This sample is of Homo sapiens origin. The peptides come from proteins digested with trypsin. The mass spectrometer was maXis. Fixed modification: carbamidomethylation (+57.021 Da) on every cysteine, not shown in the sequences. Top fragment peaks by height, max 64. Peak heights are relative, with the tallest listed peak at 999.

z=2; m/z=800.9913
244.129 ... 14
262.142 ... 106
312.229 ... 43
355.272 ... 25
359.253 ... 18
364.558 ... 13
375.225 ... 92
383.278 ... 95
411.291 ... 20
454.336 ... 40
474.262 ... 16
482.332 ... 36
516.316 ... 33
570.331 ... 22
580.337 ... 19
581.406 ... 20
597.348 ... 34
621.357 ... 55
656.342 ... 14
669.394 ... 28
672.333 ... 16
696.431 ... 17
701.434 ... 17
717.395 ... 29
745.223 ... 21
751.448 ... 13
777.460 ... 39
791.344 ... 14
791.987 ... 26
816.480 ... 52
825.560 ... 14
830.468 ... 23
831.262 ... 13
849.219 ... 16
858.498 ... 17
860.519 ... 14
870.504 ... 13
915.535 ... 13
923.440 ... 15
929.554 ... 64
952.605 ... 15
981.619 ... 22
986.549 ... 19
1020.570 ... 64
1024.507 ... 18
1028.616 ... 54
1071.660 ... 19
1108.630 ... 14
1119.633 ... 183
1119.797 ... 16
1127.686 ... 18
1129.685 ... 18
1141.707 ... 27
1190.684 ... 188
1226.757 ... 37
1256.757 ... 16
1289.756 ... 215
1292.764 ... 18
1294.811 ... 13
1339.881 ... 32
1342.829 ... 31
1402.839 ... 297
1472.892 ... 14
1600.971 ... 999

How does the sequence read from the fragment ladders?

The precursor sits at m/z 800.9913 with charge 2+, so the neutral mass is 1599.968 Da.

y ladder, starting at 19.018 for water plus a proton, read from the C-terminus:
y2 262.142: +243.124 = perhaps D + K, or R + S (order unknown)
y3 375.225: +113.083 = L/I
y5 621.357: +246.132 = perhaps F + V (order unknown)
y(n) 777.460: +156.103 = perhaps R, or G + V (order unknown)
y(n) 1020.570: +243.110 = perhaps D + K, or G + W (order unknown)
y(n) 1119.633: +99.063 = V
y(n) 1190.684: +71.051 = A
y(n) 1289.756: +99.072 = V
y(n) 1402.839: +113.083 = L/I
From the last y ion to the intact peptide (MH+): 198.14 = tentatively V + V

From the N-terminus, the b series, with one proton (1.007) as its origin:
b(n) 312.229: +311.222 = a gap, left open
b(n) 411.291: +99.062 = V
b(n) 482.332: +71.041 = A
b(n) 581.406: +99.074 = V
b(n) 696.431: +115.025 = D
b(n) 1127.686: +431.255 = a gap, left open
b(n) 1226.757: +99.071 = V
Interval from the last b ion to the full peptide (MH+ less H2O): 356.21 = a gap, left open

Given the precursor mass, the b ion at 696.431 and the y ion at 777.460 break bonds that are 128.09 apart: K
Given the precursor mass, the b ion at 1127.686 and the y ion at 621.357 break bonds that are 147.06 apart: F

The steps fix {198.14}LVAVDK{156.103}FVL{243.124}, where a mass stands for residues that they leave open. Leu and Ile weigh the same, so both are written L.

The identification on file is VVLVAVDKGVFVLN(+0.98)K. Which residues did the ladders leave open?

Gap 198.14 -> VV (198.137)
Gap 156.103 -> GV (156.090)
Gap 243.124 -> N(+0.98)K (243.122)
Its calculated mass is 1599.960 Da, and the precursor gives 1599.968.

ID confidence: probable
Ions assigned:
244.129 → y2-H2O
262.142 → y2
312.229 → b3
375.225 → y3
411.291 → b4
482.332 → b5
581.406 → b6
621.357 → y5
696.431 → b7
751.448 → y14++
777.460 → y7
791.987 → precursor-H2O++
1020.570 → y9
1119.633 → y10
1127.686 → b11
1190.684 → y11
1226.757 → b12
1289.756 → y12
1402.839 → y13
1600.971 → precursor